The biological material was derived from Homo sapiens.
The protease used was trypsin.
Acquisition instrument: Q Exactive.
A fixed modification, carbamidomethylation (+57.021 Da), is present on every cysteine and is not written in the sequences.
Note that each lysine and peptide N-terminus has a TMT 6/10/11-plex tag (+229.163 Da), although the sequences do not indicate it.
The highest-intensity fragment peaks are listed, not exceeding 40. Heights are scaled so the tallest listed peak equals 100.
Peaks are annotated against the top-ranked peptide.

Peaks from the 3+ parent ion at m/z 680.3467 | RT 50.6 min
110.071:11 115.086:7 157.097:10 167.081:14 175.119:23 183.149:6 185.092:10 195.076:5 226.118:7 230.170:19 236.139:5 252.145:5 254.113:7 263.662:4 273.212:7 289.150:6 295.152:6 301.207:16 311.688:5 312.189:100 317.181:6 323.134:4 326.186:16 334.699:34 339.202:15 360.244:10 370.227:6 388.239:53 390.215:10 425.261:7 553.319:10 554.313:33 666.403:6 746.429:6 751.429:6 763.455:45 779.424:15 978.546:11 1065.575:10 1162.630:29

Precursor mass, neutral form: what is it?
Using (m/z − 1.00728) × 3, the mass is 2038.018 Da.

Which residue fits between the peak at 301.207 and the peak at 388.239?
A difference of 87.032 is observed; it matches serine (S), residue mass 87.032.

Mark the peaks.
175.119 -> y1, 425.261 -> y3, 553.319 -> y4, 666.403 -> y5, 763.455 -> y6, 978.546 -> y8, 1065.575 -> y9, 1162.630 -> y10, 301.207 -> b1, 388.239 -> b2, 295.152 -> y2-NH3, 746.429 -> y6-NH3, 370.227 -> b2-H2O, 554.313 -> b4-H3PO4, 779.424 -> b6-H3PO4, 273.212 -> a1, 360.244 -> a2, 157.097 -> internal SP-CO, 167.081 -> internal SP-H2O, 185.092 -> internal SP, 226.118 -> internal PQ, 339.202 -> internal QPL, 110.071 -> H immonium, 230.170 -> intact tag

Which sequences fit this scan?
ASPS(ph)PQPSSQPLQIHR (98%)

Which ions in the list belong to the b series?
b1 and b2.

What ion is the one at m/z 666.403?
m/z 666.403 corresponds to y5, i.e. the last 5 residues (LQIHR), charge 1+.